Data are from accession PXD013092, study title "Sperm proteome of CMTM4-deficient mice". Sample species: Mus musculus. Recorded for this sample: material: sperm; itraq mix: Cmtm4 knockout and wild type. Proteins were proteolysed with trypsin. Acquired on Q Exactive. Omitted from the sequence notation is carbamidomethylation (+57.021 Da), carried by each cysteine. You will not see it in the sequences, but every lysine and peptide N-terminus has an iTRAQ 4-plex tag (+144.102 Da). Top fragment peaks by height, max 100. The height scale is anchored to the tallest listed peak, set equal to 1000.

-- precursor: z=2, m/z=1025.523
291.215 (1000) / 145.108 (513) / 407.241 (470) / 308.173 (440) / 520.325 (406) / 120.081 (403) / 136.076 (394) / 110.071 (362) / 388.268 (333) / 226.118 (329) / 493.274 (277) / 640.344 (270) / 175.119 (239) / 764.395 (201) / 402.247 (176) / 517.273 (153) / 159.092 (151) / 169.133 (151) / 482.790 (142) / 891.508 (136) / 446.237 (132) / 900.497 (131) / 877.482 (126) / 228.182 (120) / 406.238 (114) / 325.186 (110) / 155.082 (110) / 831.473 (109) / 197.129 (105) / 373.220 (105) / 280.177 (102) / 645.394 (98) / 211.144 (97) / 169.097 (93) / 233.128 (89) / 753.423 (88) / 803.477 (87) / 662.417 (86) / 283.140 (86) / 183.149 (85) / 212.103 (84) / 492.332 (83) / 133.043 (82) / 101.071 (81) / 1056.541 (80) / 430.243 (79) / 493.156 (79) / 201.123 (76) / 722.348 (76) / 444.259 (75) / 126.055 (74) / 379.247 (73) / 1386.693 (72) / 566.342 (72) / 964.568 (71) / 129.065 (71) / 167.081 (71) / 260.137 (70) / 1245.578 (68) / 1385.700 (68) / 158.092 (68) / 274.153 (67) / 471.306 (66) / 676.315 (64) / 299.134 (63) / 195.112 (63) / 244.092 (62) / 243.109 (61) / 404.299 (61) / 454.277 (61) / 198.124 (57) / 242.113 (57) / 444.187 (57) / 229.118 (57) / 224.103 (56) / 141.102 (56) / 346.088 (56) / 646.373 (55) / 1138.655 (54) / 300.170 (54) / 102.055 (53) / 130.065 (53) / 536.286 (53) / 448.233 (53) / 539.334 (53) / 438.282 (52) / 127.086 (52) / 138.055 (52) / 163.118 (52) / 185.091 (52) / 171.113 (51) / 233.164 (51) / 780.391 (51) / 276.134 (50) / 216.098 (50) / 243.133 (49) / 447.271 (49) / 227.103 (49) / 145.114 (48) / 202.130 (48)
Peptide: YVLWVDDDFLFSDK
Match probability: 99%
Elemental formula: C93[13C]6H140N18[15N]2O27; Monoisotopic mass: 2049.0339 Da; Bond coverage: 10 of 13; Taxon: Mus musculus; Neutral mass: 2049.031 Da; Residues the ladder does not order: W4-V5
What each peak is:
y1 291.215
intact tag 145.108
b2 407.241
b1 308.173
b3 520.325
Imm-F 120.081
Imm-Y 136.076
y3 493.274
y4 640.344
Imm-W 159.092
y6 900.497
y2 406.238
a1 280.177
y5 753.423
a3 492.332
internal DDDF 493.156
a2 379.247
y9 1245.578
internal DDD 346.088